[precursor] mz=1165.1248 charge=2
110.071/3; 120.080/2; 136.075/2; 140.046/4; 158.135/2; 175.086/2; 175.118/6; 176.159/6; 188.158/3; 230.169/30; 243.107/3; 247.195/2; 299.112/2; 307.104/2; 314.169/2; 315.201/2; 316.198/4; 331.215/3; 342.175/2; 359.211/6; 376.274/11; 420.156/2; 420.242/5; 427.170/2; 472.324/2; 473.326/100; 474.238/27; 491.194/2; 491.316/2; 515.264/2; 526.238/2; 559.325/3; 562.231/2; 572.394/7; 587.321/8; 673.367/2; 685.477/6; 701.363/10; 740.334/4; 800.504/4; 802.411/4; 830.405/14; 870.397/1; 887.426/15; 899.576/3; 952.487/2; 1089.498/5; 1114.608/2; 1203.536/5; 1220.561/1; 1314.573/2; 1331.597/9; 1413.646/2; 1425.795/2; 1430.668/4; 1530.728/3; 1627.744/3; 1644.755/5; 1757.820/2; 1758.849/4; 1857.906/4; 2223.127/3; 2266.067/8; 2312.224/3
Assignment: (+229.16)-EDINEGW(+15.99)NQVVDLVPK(+229.16)
Certainty: 90%
Alternative assignments: -
Mods: a TMT 6/10/11-plex tag on the N-terminus, oxidation on W7 and a TMT 6/10/11-plex tag on K16
Elemental formula: C98[13C]8H167N23[15N]2O33
Theoretical neutral mass: 2328.2367 Da
Precursor error: -0.7 ppm
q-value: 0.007
Protein match: Alpha-actinin (alpha-actinin, I2G9C5)
Position in protein: 295-310
Taxon: Nematostella vectensis
Order not fixed by the main ion series: none
Peak identities:
y1: 376.274
y2: 473.326
y3: 572.394
y4: 685.477
y5: 800.504
y6: 899.576
b1: 359.211
b2: 474.238
b3: 587.321
b4: 701.363
b5: 830.405
b6: 887.426
b7: 1089.498
b8: 1203.536
b9: 1331.597
b10: 1430.668
b12: 1644.755
y10-NH3: 1425.795
b6-NH3: 870.397
b9-NH3: 1314.573
b10-NH3: 1413.646
b12-NH3: 1627.744
a1: 331.215
a3: 559.325
a4: 673.367
a5: 802.411
int(NQ): 243.107
int(VVD): 314.169
int(NQV): 342.175
cleaved tag: 230.169

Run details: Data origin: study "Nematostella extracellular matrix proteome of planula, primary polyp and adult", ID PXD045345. The sample was obtained from Nematostella vectensis. The sample: material: decellularized mesoglea (extracellular matrix). Enzymatic digestion was performed using trypsin. These spectra were measured on Q Exactive.